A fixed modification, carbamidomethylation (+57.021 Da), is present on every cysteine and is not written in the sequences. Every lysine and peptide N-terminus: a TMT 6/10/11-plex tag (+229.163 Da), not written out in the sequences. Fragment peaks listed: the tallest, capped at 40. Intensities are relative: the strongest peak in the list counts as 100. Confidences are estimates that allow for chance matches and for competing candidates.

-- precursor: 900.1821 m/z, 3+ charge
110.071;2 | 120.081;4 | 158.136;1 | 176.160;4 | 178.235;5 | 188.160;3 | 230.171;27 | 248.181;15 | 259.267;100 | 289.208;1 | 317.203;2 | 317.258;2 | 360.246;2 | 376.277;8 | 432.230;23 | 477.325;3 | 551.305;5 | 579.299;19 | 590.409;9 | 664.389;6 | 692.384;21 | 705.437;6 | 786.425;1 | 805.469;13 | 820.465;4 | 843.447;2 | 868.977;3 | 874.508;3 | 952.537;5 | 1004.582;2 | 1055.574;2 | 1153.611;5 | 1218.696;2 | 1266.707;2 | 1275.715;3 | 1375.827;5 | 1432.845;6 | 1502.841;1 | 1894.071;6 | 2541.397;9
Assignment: SDFIIFSGGLGPTKDDLTK, 99%
Modifications: only the fixed ones
Chemical formula: C115[13C]12H203N24[15N]3O36
Calculated mass: 2697.5198 Da
Matched intensity: 53%
From protein: Putative competence-damage inducible protein (cinA, P46323)
Location: 64-82
Species: Bacillus subtilis
Order taken from the database: S7-G9, P12-K14
Peak identities: y1 at 376.277, y2 at 477.325, y3 at 590.409, y4 at 705.437, y5 at 820.465, y8 at 1375.827, y9 at 1432.845, y14 at 1894.071, b1 at 317.203, b2 at 432.230, b3 at 579.299, b4 at 692.384, b5 at 805.469, b6 at 952.537, b9 at 1153.611, b10 at 1266.707, a1 at 289.208, a3 at 551.305, a4 at 664.389, internal PTKDD at 786.425, imm. F at 120.081, whole tag at 230.171

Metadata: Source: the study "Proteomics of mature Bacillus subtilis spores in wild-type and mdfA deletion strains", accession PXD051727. Species: Bacillus subtilis PY79. The sample: strain: PY79; material: mature spores; extract: high pH reversed-phase peptide fraction; fraction: 6. enzyme=trypsin. MS used: Orbitrap Fusion.